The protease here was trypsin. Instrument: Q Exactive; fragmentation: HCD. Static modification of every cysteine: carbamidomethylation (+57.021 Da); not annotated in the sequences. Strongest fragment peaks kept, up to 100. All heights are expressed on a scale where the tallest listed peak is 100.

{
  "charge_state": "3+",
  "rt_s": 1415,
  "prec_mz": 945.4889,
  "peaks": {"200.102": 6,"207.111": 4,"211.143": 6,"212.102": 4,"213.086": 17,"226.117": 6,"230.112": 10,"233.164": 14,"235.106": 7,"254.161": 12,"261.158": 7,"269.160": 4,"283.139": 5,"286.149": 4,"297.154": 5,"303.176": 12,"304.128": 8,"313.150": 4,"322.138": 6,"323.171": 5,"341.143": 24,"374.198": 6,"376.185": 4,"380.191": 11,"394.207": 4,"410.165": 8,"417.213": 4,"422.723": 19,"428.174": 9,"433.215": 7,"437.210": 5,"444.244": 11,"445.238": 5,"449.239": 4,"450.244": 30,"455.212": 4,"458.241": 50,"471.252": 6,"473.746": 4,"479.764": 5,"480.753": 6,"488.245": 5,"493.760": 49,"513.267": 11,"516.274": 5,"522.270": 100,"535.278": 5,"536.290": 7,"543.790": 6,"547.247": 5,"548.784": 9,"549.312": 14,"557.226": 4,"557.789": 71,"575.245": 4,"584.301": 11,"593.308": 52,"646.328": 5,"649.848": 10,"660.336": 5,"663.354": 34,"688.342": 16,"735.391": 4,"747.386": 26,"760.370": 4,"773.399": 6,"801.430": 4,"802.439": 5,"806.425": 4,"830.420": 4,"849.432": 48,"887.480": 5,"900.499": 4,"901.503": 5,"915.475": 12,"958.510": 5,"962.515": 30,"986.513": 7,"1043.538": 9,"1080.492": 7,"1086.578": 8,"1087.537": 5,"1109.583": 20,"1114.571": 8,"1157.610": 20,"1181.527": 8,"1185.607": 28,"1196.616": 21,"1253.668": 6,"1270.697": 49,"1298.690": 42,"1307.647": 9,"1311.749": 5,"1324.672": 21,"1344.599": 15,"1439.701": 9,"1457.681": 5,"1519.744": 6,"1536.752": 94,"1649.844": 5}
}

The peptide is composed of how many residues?
28 residues long.

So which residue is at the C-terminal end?
R, arginine.

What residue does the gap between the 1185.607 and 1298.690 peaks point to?
Gap of 113.083 observed, consistent with residue mass 113.084 for leucine or isoleucine (L/I).

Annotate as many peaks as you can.
- y2+, 303.176
- y3+, 450.244
- y4+, 549.312
- y5+, 663.354
- y6+, 849.432
- y7+, 962.515
- y8+, 1109.583
- y9+, 1196.616
- y10+, 1324.672
- y11+, 1439.701
- y12+, 1536.752
- y13+, 1649.844
- b2+, 254.161
- b6+, 536.290
- b7+, 593.308
- b9+, 747.386
- b9++, 374.198
- b10++, 422.723
- b11+, 915.475
- b11++, 458.241
- b12+, 986.513
- b12++, 493.760
- b13+, 1043.538
- b13++, 522.270
- b14+, 1114.571
- b14++, 557.789
- b15+, 1185.607
- b16+, 1298.690
- b16++, 649.848
- y2-NH3+, 286.149
- y3-NH3+, 433.215
- y5-NH3+, 646.328
- y10-NH3+, 1307.647
- y12-NH3++, 760.370
- b11-H2O++, 449.239
- b13-H2O++, 513.267
- b14-H2O++, 548.784
- b15-H2O++, 584.301
- a11+, 887.480
- a14+, 1086.578
- a15+, 1157.610
- a16+, 1270.697
- internal-AAG, 200.102
- internal-SF-CO, 207.111
- internal-LP, 211.143
- internal-GPG, 212.102
- internal-PD, 213.086
- internal-PGA, 226.117
- internal-FL-CO, 233.164
- internal-SF, 235.106
- internal-FL, 261.158
- internal-GPGA, 283.139
- internal-GPAA, 297.154
- internal-PGPA, 323.171
- internal-PDQ, 341.143
- internal-PGPGA, 380.191
- internal-PGPAA, 394.207
- internal-PDQS, 428.174
- internal-PGPGAG, 437.210
- internal-PDQSF, 575.245

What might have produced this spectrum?
1) RPGPGAGPGPAAGAALPDQSFLWNVFQR, 99%

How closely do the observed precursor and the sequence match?
The m/z calculates to 945.4877, so the error is +1.3 ppm.